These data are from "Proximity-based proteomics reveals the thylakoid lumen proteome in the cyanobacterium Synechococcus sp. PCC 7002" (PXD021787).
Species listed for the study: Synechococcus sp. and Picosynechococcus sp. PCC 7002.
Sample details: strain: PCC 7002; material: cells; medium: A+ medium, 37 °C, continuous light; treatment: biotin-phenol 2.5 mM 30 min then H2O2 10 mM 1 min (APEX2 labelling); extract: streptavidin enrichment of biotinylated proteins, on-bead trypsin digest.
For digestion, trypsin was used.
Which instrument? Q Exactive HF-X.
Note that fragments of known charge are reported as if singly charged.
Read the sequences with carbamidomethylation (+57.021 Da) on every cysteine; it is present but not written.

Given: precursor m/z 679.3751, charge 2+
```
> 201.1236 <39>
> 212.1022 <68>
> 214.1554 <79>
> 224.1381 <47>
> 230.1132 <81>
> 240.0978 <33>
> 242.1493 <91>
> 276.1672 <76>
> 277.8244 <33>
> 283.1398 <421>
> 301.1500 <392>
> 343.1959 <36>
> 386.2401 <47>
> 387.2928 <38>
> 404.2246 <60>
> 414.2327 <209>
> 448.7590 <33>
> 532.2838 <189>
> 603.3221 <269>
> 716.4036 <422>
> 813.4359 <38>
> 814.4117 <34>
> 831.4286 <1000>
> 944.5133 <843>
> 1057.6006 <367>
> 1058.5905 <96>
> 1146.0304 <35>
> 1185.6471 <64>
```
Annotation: y7 = 831.4286, y8 = 944.5133, y6 = 716.4036, b3-H2O = 283.1398, b3 = 301.1500, y9 = 1057.6006, y5 = 603.3221, b4 = 414.2327, y4 = 532.2838, internal QL = 242.1493, internal TQ = 230.1132, internal QL-CO = 214.1554, y2 = 276.1672, internal TQ-H2O = 212.1022, y10 = 1185.6471, y3 = 404.2246, a4 = 386.2401, internal TQL = 343.1959, y7-NH3 = 814.4117
Hits:
1) ATQLIDLAQQTR (prob. 99%)
PTMs: none | Formula: C57H100N18O20 | Calculated mass: 1356.7361 Da | Error: -0.4 ppm | Intensity explained: 92% | Bond coverage: 9 of 11 | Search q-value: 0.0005 | Observed mass: 1356.736 Da | Stretches of unproven order: A1-T2, T11-R12